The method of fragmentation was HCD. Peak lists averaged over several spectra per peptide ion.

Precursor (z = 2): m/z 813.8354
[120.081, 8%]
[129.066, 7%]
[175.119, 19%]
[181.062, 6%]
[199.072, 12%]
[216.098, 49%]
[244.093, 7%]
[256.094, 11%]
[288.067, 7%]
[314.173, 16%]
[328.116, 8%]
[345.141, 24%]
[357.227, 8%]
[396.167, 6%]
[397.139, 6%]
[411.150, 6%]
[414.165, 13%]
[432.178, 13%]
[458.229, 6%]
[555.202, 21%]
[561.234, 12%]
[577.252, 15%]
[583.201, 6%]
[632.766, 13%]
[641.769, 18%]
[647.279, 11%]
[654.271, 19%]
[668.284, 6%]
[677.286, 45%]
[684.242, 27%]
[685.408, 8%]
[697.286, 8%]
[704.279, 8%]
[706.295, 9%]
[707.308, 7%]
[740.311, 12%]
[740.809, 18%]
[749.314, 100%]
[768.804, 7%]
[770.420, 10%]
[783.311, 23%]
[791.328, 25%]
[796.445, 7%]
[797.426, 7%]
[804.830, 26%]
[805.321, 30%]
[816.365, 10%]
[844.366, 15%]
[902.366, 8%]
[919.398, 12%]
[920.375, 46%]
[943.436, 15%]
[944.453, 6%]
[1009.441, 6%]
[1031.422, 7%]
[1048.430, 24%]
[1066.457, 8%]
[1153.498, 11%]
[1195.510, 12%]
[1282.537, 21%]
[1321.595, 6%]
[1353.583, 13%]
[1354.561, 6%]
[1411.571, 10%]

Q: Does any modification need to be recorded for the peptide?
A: Yes. Modification(s): glutathionylation on C10.

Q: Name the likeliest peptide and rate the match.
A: TNESFQHVTC[+305.0682]R, probability 99%

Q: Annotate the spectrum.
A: 216.098 is b2+, 920.375 is y5+, 805.321 is precursor-NH3++, 684.242 is y3+, 804.830 is precursor-H2O++, 345.141 is b3+, 1048.430 is y6+, 783.311 is y4+, 1282.537 is y8+, 175.119 is y1+, 641.769 is y8++, 844.366 is b7+, 943.436 is b8+, 414.165 is b4-H2O+, 432.178 is b4+, 632.766 is y8-H2O++, 199.072 is b2-NH3+, 561.234 is b5-H2O+, 1195.510 is y7+, 816.365 is a7+, 1411.571 is y9+, 706.295 is y9++, 902.366 is y5-H2O+, 697.286 is y9-H2O++, 120.081 is immonium F, 328.116 is b3-NH3+, 1031.422 is y6-NH3+, 707.308 is b6+, 244.093 is int. NE, 944.453 is b8+ iso1, 583.201 is y2+

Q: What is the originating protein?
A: Quinoprotein glucose dehydrogenase (gcd, P15877), residues 256 to 266.

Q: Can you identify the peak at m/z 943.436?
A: The signal at m/z 943.436 is annotated b8+: the first 8 residues (TNESFQHV), charge 1+.

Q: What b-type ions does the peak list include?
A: b2, b3, b4, b6, b7 and b8.